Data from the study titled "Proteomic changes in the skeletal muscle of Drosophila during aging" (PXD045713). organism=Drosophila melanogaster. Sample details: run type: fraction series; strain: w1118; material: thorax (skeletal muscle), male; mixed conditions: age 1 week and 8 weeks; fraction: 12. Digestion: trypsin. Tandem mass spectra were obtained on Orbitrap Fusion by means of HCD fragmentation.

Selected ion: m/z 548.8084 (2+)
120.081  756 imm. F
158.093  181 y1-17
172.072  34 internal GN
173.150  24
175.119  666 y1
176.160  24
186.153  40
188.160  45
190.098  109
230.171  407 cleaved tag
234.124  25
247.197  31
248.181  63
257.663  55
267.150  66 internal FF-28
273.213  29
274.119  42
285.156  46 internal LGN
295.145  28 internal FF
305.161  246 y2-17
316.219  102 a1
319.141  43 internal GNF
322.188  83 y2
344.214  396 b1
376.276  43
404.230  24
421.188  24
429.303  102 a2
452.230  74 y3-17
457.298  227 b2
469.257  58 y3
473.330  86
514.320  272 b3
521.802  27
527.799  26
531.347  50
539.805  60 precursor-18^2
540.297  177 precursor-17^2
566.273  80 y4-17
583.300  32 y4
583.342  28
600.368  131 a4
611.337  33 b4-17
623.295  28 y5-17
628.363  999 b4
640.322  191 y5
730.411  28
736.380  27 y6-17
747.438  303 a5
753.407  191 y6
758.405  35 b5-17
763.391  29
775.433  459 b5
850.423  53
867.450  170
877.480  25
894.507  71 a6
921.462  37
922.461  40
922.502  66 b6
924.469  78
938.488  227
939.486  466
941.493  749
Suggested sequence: (+229.16)-NLGNFFR
Conf.: confident
Could also be: none
Mods: a TMT 6/10/11-plex tag on the N-terminus | Chemical formula: C48[13C]4H78N13[15N]O12 | Monoisotopic mass: 1095.6028 Da | Intensity explained: 71% | Cleavages seen: 6 of 6 | Observed mass: 1095.602 Da